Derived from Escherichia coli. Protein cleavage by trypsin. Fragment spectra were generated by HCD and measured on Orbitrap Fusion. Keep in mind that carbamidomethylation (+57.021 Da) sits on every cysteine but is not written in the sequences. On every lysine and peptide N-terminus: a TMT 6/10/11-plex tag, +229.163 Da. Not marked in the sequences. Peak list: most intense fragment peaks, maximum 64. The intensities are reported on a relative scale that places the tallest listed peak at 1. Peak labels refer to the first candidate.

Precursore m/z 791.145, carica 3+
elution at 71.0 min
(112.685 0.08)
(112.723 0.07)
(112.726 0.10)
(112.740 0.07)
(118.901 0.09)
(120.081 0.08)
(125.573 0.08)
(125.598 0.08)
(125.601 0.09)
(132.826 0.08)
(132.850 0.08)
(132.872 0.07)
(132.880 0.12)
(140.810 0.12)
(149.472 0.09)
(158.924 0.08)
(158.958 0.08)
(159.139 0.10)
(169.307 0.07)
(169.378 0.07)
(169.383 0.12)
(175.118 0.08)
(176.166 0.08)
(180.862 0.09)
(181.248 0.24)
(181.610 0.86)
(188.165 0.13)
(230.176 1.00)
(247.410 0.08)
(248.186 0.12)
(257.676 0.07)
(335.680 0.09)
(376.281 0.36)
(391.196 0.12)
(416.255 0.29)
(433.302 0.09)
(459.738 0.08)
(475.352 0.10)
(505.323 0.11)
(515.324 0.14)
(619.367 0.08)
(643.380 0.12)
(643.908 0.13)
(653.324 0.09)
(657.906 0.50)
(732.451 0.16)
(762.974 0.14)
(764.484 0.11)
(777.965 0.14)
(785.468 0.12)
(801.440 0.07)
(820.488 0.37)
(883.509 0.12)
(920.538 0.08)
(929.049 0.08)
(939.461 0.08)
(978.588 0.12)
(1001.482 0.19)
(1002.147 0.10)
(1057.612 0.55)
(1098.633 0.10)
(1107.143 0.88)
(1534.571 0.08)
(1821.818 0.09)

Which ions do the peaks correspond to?
y1 +K (376.281), y2 +E (505.323), y3 +N (619.367), y4 +I (732.451), y7 +PLD (1057.612), y9++ +LK (764.484), y12++ +QSN (929.049), y13++ +V (978.588), b1 +W (416.255), b2 +V (515.324), b3 +Q (643.380), b7++ (657.906), b9++ +PL (762.974), b10++ +D (820.488), y12-NH3++ (920.538), parent-NH3+++ (785.468)

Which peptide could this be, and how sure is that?
WVQSNLKPLDINEK
Confidence in the match: 0.99

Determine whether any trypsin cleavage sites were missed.
No, none.

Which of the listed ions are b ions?
b1, b2, b3, b7, b9 and b10.

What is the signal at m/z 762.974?
For m/z 762.974, the assignment is b9++: the first 9 residues (WVQSNLKPL), charge 2+.